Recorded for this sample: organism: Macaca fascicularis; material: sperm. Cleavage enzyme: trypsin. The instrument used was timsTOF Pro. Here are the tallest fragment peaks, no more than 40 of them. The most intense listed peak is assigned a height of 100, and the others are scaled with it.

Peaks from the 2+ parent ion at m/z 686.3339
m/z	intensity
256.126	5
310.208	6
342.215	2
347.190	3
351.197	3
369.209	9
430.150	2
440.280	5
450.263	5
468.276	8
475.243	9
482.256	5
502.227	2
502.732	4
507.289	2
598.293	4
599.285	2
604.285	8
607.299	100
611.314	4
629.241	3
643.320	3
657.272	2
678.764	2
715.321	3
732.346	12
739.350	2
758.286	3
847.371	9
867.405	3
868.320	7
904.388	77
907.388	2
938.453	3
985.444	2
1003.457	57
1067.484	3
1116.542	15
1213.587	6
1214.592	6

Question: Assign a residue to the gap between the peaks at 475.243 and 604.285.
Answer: The peaks are 129.042 apart, matching glutamate (E) with residue mass 129.043.

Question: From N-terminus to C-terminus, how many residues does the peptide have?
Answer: It has 13 residues.

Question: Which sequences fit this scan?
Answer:
1) SAPIVGDQEQAEK, probability 0.99

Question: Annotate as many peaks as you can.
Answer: 607.299 is y11++; 904.388 is y8; 1003.457 is y9; 1116.542 is y10; 732.346 is y6; 847.371 is y7; 369.209 is b4; 475.243 is y4; 468.276 is b5; 604.285 is y5; 310.208 is internal-PIV; 1214.592 is y11 M+1; 1213.587 is y11; 256.126 is b3; 440.280 is a5; 450.263 is b5-H2O; 482.256 is internal-PIVGD; 598.293 is y11-H2O++; 351.197 is b4-H2O; 715.321 is y6-NH3; 347.190 is y3; 502.227 is y9++; 430.150 is internal-GDQE; 507.289 is b6-H2O; 985.444 is y9-H2O

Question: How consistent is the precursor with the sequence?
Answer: Error -10.6 ppm vs. calculated m/z 686.3412.

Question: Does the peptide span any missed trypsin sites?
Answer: Missed cleavages: none.

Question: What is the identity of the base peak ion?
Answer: Peak m/z 607.299 -> y11++: the last 11 residues (PIVGDQEQAEK), charge 2+.